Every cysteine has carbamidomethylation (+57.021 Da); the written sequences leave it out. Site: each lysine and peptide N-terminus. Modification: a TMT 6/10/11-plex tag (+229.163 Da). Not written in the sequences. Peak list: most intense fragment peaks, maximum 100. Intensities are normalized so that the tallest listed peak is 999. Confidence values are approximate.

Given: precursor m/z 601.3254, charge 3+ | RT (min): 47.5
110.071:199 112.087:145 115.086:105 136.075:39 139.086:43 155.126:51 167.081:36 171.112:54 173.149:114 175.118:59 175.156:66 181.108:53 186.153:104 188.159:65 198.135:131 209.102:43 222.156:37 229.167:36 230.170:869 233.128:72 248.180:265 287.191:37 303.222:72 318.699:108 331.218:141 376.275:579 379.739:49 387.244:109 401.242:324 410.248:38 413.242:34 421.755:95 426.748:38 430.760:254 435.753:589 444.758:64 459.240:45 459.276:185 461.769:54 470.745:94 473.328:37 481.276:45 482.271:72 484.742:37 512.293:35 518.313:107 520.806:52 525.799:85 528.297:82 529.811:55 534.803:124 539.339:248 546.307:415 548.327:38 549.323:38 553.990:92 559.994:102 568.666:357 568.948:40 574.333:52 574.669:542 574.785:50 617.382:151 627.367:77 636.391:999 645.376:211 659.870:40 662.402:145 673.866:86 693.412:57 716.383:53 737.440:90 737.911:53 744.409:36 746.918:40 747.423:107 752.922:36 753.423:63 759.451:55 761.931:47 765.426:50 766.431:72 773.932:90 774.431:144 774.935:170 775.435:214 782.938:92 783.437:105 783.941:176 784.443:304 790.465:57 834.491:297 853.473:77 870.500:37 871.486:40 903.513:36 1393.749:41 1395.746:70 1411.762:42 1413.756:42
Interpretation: TQSVRS[Phospho]PTPYK, probability 0.99
Monoisotopic mass: 1800.9541 Da
Precursor error: +0.2 ppm
Bond coverage: 10 of 10
From protein: 1-phosphatidylinositol 3-phosphate 5-kinase (PIKFYVE, Q9Y2I7)
Residues: 83-93
Order taken from the database: none
Matched peaks:
ion	m/z
imm. R-NH3	112.087
imm. Y	136.075
intact tag	230.170
a1	303.222
y3++	318.699
b1	331.218
y1	376.275
b5++	401.242
b6-H3PO4++	435.753
b2	459.276
b6++	484.742
a3	518.313
b3-H2O	528.297
b8-H3PO4++	534.803
y2	539.339
b3	546.307
p-H3PO4+++	568.666
b8-H2O++	574.785
a4	617.382
b4-H2O	627.367
y3	636.391
b4	645.376
y4	737.440
b5-NH3	784.443
y5	834.491
b6-H3PO4	870.500
y6-H3PO4	903.513

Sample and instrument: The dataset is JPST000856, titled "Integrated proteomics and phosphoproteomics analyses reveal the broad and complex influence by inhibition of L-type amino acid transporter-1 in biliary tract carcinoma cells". Sample: Homo sapiens. Recorded for this sample: strain: HuCCT1; material: biliary tract cancer cells; extract: IMAC phosphopeptide enrichment. Proteins were subjected to digestion with trypsin. The mass spectrometer used for acquisition was Q Exactive.